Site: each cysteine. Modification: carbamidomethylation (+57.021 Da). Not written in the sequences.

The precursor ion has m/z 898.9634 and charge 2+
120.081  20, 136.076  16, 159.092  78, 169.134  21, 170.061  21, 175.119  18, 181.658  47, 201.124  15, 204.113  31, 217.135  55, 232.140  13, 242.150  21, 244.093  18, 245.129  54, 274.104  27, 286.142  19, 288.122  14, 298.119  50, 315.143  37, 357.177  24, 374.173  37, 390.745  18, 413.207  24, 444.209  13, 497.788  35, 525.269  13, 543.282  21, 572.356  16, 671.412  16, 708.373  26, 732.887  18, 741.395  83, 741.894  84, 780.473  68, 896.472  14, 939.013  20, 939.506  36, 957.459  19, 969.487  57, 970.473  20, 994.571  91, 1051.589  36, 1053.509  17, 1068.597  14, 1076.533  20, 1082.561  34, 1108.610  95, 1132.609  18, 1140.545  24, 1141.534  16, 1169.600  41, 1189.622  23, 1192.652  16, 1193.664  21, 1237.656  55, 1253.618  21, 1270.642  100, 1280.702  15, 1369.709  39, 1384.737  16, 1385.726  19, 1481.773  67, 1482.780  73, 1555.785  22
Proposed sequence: IQDAVTSLAW[+3.9949]YAELGR (confidence 85%)
Modifications: oxidation to kynurenine on W10; Calculated monoisotopic mass: 1795.9105 Da; Error: +1.0 ppm; From protein: Biotin-dependent long chain acyl-coenzyme A carboxylase beta4 subunit (accD4, O53578); Taxon: Mycobacterium tuberculosis; Observed mass: 1795.912 Da; Residues the ladder does not order: I1-Q2, A9-W10, Y11-L14
Marked peaks:
- immonium Y, 136.076
- immonium W, 159.092
- y_1, 175.119
- y_2, 232.140
- b_2, 242.150
- b_3, 357.177
- y_6, 708.373
- y_8, 969.487
- y_9, 1082.561
- y_10, 1169.600
- y_11-NH3, 1253.618
- y_11, 1270.642
- y_12, 1369.709
- y_14, 1555.785
Likely also present: WQPFEGGPPEVAAALAR (2+, m/z 898.46): b_2 315.143, y_10 994.571, y_11 1051.589, y_12 1108.610, y_13 1237.656, y_15 1481.773

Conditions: Source species: Mycobacterium tuberculosis H37Rv. Protein cleavage by trypsin. The mass spectrometer used for acquisition was Orbitrap Eclipse.